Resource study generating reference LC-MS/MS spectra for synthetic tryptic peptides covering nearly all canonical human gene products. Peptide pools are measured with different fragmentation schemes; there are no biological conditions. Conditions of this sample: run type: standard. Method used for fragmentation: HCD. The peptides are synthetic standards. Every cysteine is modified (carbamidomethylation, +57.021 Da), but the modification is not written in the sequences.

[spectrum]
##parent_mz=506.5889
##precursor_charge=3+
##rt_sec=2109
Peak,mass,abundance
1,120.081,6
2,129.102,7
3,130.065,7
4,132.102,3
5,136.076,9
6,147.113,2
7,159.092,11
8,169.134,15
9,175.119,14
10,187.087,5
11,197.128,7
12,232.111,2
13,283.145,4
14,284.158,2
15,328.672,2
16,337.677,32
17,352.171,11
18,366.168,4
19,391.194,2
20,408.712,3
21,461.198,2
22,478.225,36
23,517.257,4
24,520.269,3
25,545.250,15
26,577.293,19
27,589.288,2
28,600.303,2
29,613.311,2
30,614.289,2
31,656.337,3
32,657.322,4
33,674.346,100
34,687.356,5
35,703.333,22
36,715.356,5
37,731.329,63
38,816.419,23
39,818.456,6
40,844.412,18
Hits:
1. AREGMWIPVSTDR [0.99]
Calculated monoisotopic mass: 1516.7456 Da; Error: -0.5 ppm; Share of listed intensity explained: 82%; Bond coverage: 7 of 12; Measured neutral mass: 1516.745 Da; Order not fixed by the main ion series: A1-M5, T11-D12
Fragment matches: 159.092 -> immonium W; 169.134 -> int. PV-28; 175.119 -> y1; 197.128 -> int. PV; 284.158 -> int. PVS; 328.672 -> y6-18(2+); 337.677 -> y6(2+); 366.168 -> b6(2+); 391.194 -> y3; 461.198 -> y4-17; 478.225 -> y4; 517.257 -> a5; 545.250 -> b5; 577.293 -> y5; 656.337 -> y6-18; 657.322 -> y6-17; 674.346 -> y6; 703.333 -> a6; 731.329 -> b6; 816.419 -> a7; 844.412 -> b7